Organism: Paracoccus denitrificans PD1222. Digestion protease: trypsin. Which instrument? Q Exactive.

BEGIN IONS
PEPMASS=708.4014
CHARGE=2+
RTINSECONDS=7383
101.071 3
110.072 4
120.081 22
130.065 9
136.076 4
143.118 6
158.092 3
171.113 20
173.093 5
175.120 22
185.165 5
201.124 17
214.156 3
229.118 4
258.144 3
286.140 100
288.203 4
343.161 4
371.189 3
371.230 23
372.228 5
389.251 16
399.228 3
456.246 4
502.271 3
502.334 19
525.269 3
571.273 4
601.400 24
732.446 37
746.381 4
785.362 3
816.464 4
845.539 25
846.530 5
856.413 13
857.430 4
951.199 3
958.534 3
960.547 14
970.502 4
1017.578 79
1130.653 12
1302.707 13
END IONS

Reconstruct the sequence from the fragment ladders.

For the precursor at m/z 708.4014 in charge state 2+, the neutral mass is 1414.788 Da.

y-ion ladder, read starting at the C-terminus, from H2O plus a proton (19.018):
y1 175.120: +156.102 = R
y2 288.203: +113.083 = L/I
y3 389.251: +101.048 = T
y4 502.334: +113.083 = L/I
y5 601.400: +99.066 = V
y6 732.446: +131.046 = M
y7 845.539: +113.093 = L/I
y8 960.547: +115.008 = D
y9 1017.578: +57.031 = G
y10 1130.653: +113.075 = L/I
y12 1302.707: +172.054 = a gap that fits D + G (order open)
End of the y ladder to MH+: 113.09 = L/I

We read the b series from the N-terminus, starting from a proton (1.007):
b2 171.113: +170.106 = a gap that fits A + V, or G + L/I (order open)
b3 286.140: +115.027 = D
b4 399.228: +113.088 = L/I
b5 456.246: +57.018 = G
b6 571.273: +115.027 = D

Joining the ladders at b 171.113 and y 1302.707: 57.02 = G

Record: peptide LGDLGDLMVLTLR, matched; mass 1414.785 Da, calculated. The masses do not tell L from I, so that choice is not read from the ladders.

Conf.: 99%
Assigned peaks: 143.118: a(2); 158.092: y(1)-17; 171.113: b(2); 175.120: y(1); 201.124: internal-DL-28; 229.118: internal-DL; 258.144: a(3); 286.140: b(3); 288.203: y(2); 343.161: internal-GDLG; 371.230: a(4); 372.228: y(3)-17; 389.251: y(3); 399.228: b(4); 456.246: b(5); 502.334: y(4); 571.273: b(6); 601.400: y(5); 732.446: y(6); 845.539: y(7); 960.547: y(8); 1017.578: y(9); 1130.653: y(10); 1302.707: y(12)